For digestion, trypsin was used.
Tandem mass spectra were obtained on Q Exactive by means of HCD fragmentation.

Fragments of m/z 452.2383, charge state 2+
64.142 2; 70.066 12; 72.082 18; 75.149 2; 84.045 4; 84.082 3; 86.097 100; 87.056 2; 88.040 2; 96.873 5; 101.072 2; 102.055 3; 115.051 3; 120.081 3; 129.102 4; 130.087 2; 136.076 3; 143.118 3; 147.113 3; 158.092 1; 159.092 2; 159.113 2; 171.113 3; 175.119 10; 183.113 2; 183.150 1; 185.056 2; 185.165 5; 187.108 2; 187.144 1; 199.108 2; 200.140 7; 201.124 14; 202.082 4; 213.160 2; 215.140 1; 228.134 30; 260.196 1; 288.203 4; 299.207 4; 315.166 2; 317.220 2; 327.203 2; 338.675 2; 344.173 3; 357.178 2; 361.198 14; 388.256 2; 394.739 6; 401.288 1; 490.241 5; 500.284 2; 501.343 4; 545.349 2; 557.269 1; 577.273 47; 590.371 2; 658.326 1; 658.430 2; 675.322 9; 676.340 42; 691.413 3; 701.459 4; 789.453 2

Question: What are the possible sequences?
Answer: GGIVSEWR 99%

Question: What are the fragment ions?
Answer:
* 175.119 = y1
* 361.198 = y2
* 490.241 = y3
* 577.273 = y4
* 676.340 = y5
* 338.675 = y5 2+
* 115.051 = b2
* 228.134 = b3
* 327.203 = b4
* 158.092 = y1-NH3
* 344.173 = y2-NH3
* 658.326 = y5-H2O
* 87.056 = a2
* 200.140 = a3
* 299.207 = a4
* 143.118 = GI-CO internal
* 159.113 = VS-CO internal
* 171.113 = GI internal
* 185.165 = IV-CO internal
* 187.108 = VS internal
* 213.160 = IV internal
* 72.082 = immonium V
* 84.045 = immonium E-H2O
* 86.097 = immonium L/I
* 102.055 = immonium E
* 159.092 = immonium W

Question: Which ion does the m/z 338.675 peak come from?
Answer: m/z 338.675 corresponds to y5 2+, i.e. the last 5 residues (VSEWR), charge 2+.

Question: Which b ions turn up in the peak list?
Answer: b2, b3 and b4.